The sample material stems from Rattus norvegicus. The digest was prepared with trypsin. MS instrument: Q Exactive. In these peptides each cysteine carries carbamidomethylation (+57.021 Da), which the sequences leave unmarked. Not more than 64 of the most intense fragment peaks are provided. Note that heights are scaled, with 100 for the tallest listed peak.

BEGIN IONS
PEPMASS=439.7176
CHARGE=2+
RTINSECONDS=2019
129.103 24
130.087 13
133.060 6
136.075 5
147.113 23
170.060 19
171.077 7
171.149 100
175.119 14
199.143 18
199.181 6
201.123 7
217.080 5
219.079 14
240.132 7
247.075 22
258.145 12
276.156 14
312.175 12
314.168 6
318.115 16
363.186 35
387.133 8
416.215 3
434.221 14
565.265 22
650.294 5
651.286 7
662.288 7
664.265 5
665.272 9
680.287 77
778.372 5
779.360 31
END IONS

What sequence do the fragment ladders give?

With m/z 439.7176 and charge 2+, the precursor has a neutral mass of 877.421 Da.

Here is the y series, read from the C-terminus and starting from water plus a proton (19.018):
y1 147.113: +128.095 = K
y2 276.156: +129.043 = E
y3 363.186: +87.030 = S
y4 434.221: +71.035 = A
y5 565.265: +131.044 = M
y6 680.287: +115.022 = D
y7 779.360: +99.073 = V
Step from the last y ion to MH+: 99.07 = V

The b-ion series, read from the N-terminus, with a start of 1.007 (one proton):
b2 199.143: +198.136 = a gap consistent with V + V
b3 314.168: +115.025 = D

The spectrum is assigned to VVDMASEK, calculated mass 877.422 Da.

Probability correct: 99%
Marked peaks: 171.149: a2, 680.287: y6, 363.186: y3, 779.360: y7, 129.103: y1-18, 147.113: y1, 247.075: internal-DM, 565.265: y5, 199.143: b2, 434.221: y4, 276.156: y2, 219.079: internal-DM-28, 130.087: y1-17, 258.145: y2-18, 662.288: y6-18, 314.168: b3, 217.080: internal-SE, 416.215: y4-18